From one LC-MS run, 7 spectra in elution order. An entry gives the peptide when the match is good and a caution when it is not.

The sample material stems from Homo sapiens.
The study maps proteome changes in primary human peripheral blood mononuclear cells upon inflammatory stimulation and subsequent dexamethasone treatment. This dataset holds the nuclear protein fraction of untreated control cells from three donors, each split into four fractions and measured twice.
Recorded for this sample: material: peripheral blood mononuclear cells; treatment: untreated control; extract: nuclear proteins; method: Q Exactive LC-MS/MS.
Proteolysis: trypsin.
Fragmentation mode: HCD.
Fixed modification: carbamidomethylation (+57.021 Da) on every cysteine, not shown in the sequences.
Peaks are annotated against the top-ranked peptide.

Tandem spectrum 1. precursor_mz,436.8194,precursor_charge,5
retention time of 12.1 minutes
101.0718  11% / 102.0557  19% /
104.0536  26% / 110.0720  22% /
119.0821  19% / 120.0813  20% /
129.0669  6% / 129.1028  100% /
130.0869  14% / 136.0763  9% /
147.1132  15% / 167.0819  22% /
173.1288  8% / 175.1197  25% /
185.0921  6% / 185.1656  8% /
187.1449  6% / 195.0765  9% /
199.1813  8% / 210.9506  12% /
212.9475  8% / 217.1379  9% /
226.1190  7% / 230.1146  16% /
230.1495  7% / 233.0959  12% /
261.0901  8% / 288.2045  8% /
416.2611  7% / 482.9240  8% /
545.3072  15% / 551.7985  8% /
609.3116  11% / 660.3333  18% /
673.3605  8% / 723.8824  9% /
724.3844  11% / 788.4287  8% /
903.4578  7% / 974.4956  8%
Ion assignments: immonium Q (101.0718), immonium E (102.0557), immonium M (104.0536), y1 (175.1197), b2 (230.1146), y2 (288.2045), y3 (416.2611), y12^3+ (482.9240), y4 (545.3072), y9^2+ (551.7985), y10^2+ (609.3116), y5 (660.3333), y11^2+ (673.3605), y12^2+ (723.8824), y12^2+ iso1 (724.3844), y6 (788.4287), y7 (903.4578), y8 (974.4956)
Leading candidate: TQMEMLTKDKADKDEQIR (confidence 0.99)
Modified residues: none
Order taken from the database: T1-Q2, M3-L6

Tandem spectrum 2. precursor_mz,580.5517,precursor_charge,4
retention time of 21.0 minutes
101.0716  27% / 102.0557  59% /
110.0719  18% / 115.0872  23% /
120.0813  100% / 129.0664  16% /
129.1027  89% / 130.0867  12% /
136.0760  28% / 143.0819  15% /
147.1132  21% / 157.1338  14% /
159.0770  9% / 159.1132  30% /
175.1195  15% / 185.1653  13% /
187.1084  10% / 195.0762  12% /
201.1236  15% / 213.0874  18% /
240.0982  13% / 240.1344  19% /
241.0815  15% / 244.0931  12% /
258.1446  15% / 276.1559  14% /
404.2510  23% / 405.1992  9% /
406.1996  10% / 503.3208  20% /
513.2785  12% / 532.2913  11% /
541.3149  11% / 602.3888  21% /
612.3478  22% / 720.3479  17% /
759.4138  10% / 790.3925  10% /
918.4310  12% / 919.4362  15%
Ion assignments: immonium Q (101.0716), immonium E (102.0557), a2 (115.0872), immonium F (120.0813), y1-H2O (129.1027), y1-NH3 (130.0867), b2 (143.0819), y1 (147.1132), y2-H2O (258.1446), y2 (276.1559), y3 (404.2510), y4 (503.3208), b6 (541.3149), y5 (602.3888), b7 (612.3478), b8 (759.4138)
Leading candidate: AAQKAAAFEEQENETVVVKEK (confidence 0.90)
Modified residues: none
Order taken from the database: Q3-A6, E9-V16

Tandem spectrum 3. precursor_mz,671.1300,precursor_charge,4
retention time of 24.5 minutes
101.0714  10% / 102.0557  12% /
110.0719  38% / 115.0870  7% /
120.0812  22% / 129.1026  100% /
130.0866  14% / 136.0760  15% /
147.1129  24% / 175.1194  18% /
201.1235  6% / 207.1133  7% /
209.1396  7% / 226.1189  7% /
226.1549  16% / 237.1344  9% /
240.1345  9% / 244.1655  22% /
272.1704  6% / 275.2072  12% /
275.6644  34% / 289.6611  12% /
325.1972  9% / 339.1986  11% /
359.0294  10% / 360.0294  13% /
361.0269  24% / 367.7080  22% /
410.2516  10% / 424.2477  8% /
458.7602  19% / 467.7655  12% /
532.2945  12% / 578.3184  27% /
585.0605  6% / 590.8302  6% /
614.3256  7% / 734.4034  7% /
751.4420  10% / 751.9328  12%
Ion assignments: immonium E (102.0557), immonium H (110.0719), immonium F (120.0812), y1-H2O (129.1026), y1-NH3 (130.0866), y1 (147.1129), int. IS (201.1235), int. HV-CO (209.1396), int. PK (226.1549), int. HV (237.1344), y2 (275.2072), b5^2+ (289.6611), b6^2+ (339.1986), b7^2+ (367.7080), b8^2+ (424.2477), b9-H2O^2+ (458.7602), b9^2+ (467.7655), b10-H2O^2+ (532.2945), b5 (578.3184), b11^2+ (590.8302), b7 (734.4034), y13^2+ (751.4420)
Leading candidate: LRNGHVGISFVPKETGEHLVHVKK (confidence 0.90)
Modified residues: none
Order taken from the database: L1-H5, F10-V11, P12-V22

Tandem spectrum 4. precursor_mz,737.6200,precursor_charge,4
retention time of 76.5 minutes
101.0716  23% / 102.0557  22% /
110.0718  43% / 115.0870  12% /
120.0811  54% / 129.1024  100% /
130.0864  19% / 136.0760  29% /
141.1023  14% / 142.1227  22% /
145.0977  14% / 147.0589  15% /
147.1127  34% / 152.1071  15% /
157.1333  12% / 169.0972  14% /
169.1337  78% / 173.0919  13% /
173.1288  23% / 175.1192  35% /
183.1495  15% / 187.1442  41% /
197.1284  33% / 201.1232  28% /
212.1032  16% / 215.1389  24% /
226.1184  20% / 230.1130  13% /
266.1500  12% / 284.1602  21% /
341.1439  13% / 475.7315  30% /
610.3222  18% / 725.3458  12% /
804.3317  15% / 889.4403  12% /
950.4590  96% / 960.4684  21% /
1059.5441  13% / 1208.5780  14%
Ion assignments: immonium Q (101.0716), immonium E (102.0557), y1-H2O (129.1024), y1-NH3 (130.0864), immonium Y (136.0760), y1 (147.1127), a2 (187.1442), b2-H2O (197.1284), b2 (215.1389), int. PVS-H2O (266.1500), int. PVS (284.1602), int. PQD (341.1439), y8^2+ (475.7315), y5 (610.3222), y6 (725.3458), y8 (950.4590)
Leading candidate: LTPVSLSNSPIKGADCQEVPQDKDGYK via the M+1 peak (confidence 0.60)

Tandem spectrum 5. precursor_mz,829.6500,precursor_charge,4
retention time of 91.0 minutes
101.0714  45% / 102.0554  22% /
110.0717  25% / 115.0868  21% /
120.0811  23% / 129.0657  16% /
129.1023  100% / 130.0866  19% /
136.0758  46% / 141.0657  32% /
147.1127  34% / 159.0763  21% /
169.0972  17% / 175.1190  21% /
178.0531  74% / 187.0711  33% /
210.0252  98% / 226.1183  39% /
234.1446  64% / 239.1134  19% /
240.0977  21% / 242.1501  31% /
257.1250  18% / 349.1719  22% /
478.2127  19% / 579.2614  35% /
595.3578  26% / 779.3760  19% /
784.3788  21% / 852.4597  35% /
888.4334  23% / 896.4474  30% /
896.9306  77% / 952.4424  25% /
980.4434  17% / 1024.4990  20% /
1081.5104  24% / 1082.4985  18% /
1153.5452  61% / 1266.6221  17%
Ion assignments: immonium Q (101.0714), immonium E (102.0554), y1-H2O (129.1023), y1-NH3 (130.0866), y1 (147.1127), a2 (159.0763), b2 (187.0711), int. PQ (226.1183), y2 (234.1446), int. LQ (242.1501), y3 (349.1719), y4 (478.2127), y5 (579.2614), int. PLRLD (595.3578), y7 (779.3760), y14^2+ (784.3788), b8 (896.4474), y16^2+ (896.9306), y17-H2O^2+ (952.4424), y9 (980.4434), b9 (1024.4990), y10 (1081.5104), b10 (1153.5452), b11 (1266.6221)
Leading candidate: ADDPLRLDQELQQ[+0.9840]PQTQEKTSNSLTEDSK (confidence 0.45) or ADDPLRLDQELQ[+0.9840]QPQTQEKTSNSLTEDSK (confidence 0.40) or ADDPLRLDQELQQPQTQEKTSNSLTEDSK via the M+1 peak (confidence 0.10)

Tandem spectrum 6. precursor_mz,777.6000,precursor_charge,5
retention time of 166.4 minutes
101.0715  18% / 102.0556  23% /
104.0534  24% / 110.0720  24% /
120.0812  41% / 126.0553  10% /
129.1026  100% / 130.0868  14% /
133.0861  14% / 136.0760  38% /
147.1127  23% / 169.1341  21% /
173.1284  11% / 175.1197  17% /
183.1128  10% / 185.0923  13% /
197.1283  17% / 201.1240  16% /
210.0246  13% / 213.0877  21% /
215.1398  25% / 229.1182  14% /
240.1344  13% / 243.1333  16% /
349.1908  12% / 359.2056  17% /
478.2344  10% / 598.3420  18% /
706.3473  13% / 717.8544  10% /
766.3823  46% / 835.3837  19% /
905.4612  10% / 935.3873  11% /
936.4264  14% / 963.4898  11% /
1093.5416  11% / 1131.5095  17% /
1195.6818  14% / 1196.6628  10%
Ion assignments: immonium Q (101.0715), immonium E (102.0556), immonium M (104.0534), y1-H2O (129.1026), y1-NH3 (130.0868), immonium Y (136.0760), y1 (147.1127), y2-NH3 (201.1240), a2 (215.1398), b2 (243.1333), y3 (349.1908), y4 (478.2344), y6 (706.3473), y7 (835.3837), b7 (905.4612), y8 (936.4264)
Leading candidate: IEKLEEYITTSKQSLEEQKKLEGELTEEVEMAK via the M+1 peak (confidence 0.55) or IEKLEEYITTSKQ[+0.9840]SLEEQKKLEGELTEEVEMAK (confidence 0.15) or IEKLEEYITTSKQSLEEQ[+0.9840]KKLEGELTEEVEMAK (confidence 0.15)

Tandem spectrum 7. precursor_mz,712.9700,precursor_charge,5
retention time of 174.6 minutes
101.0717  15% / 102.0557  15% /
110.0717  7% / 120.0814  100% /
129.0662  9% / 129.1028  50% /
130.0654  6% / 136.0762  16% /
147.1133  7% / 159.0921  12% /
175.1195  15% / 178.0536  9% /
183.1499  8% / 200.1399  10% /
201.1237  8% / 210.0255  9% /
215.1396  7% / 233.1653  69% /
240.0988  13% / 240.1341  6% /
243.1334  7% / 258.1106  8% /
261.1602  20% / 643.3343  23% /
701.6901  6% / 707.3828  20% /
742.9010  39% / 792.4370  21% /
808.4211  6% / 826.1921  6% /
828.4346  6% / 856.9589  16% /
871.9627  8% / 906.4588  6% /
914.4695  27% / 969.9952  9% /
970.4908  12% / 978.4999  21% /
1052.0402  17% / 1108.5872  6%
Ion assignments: immonium Q (101.0717), immonium E (102.0557), immonium F (120.0814), y1 (175.1195), int. KA (200.1399), int. IE-CO (215.1396), a2 (233.1653), int. EQ-H2O (240.0988), int. IE (243.1334), int. EQ (258.1106), b2 (261.1602), y10^2+ (643.3343), y17^3+ (701.6901), y11^2+ (707.3828), y12^2+ (742.9010), y13^2+ (792.4370), y14^2+ (856.9589), y15^2+ (914.4695), y16-NH3^2+ (969.9952), y16-NH3^2+ iso1 (970.4908), y16^2+ (978.4999), y17^2+ (1052.0402)
Leading candidate: FIEQEKAKLEQ[+0.9840]LFQDEVAKAQQLREEQQR (confidence 0.35) or FIEQ[+0.9840]EKAKLEQLFQDEVAKAQQLREEQQR (confidence 0.30) or FIEQEKAKLEQLFQDEVAKAQQLREEQQR via the M+1 peak (confidence 0.25)